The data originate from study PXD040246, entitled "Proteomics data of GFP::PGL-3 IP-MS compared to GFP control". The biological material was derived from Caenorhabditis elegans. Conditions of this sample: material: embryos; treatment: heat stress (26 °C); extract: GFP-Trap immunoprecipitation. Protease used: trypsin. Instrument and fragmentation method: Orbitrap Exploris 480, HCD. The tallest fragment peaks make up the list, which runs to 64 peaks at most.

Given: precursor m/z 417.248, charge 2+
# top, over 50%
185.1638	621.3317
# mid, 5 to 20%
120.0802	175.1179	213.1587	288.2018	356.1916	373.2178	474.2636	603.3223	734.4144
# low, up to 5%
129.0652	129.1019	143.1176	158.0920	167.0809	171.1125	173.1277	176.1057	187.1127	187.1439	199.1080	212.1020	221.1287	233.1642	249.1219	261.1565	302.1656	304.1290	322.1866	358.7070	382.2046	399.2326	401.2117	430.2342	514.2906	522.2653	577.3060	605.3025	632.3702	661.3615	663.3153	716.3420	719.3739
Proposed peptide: VIFTPTR
Est. probability: 99%
Other candidates: none
PTMs: none | Theoretical neutral mass: 832.4807 Da | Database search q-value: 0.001 | Measured neutral mass: 832.481 Da
Labelled peaks: 175.1179 = y1 +R, 373.2178 = y3 +PT, 474.2636 = y4 +T, 621.3317 = y5 +F, 734.4144 = y6 +I, 213.1587 = b2 +VI, 158.0920 = y1-NH3, 356.1916 = y3-NH3, 603.3223 = y5-H2O, 302.1656 = y5-H2O^2, 358.7070 = y6-H2O^2, 185.1638 = a2, 171.1125 = TP-CO internal, 199.1080 = TP internal, 221.1287 = FT-CO internal, 233.1642 = IF-CO internal, 249.1219 = FT internal, 261.1565 = IF internal, 120.0802 = Imm-F